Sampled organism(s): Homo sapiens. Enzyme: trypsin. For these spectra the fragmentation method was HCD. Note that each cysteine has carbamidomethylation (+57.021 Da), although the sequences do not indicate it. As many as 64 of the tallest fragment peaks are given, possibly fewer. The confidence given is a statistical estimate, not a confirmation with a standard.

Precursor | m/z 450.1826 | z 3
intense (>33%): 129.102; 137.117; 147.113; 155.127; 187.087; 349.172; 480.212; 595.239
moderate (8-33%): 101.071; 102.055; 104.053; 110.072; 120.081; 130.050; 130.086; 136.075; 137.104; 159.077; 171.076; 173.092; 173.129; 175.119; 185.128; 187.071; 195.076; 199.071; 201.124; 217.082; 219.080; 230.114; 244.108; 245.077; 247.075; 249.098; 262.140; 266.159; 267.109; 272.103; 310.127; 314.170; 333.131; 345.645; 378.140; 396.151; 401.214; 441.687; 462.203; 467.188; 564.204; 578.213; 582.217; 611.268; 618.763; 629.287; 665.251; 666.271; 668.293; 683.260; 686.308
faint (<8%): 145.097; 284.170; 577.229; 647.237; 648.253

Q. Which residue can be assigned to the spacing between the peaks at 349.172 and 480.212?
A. The gap is 131.040, which matches methionine (M), residue mass 131.040.

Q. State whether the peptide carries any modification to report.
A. Modified: yes (deamidation on N8).

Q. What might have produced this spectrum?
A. EHEADTAN[Deamidated]MSDK
Est. probability: 99%
Runners-up: nothing close

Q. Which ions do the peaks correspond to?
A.
102.055 a1
104.053 immonium M
110.072 immonium H
129.102 y1-H2O
130.086 y1-NH3
145.097 int TA-CO
147.113 y1
159.077 int AD-CO
173.092 int TA
187.071 int AD
199.071 int DT-H2O
217.082 int DT
219.080 int MS
247.075 int N[Deamidated]M
249.098 b2-H2O
262.140 y2
267.109 b2
333.131 b6-H2O²⁺
349.172 y3
378.140 b3-H2O
396.151 b3
462.203 y4-H2O
467.188 b4
480.212 y4
564.204 b5-H2O
577.229 y5-H2O
578.213 y5-NH3
582.217 b5
595.239 y5
665.251 b6-H2O
666.271 y6
683.260 b6

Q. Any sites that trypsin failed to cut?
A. It has none.

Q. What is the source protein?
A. N-alpha-acetyltransferase 15, NatA auxiliary subunit (NAA15, Q9BXJ9), residues 579 to 590.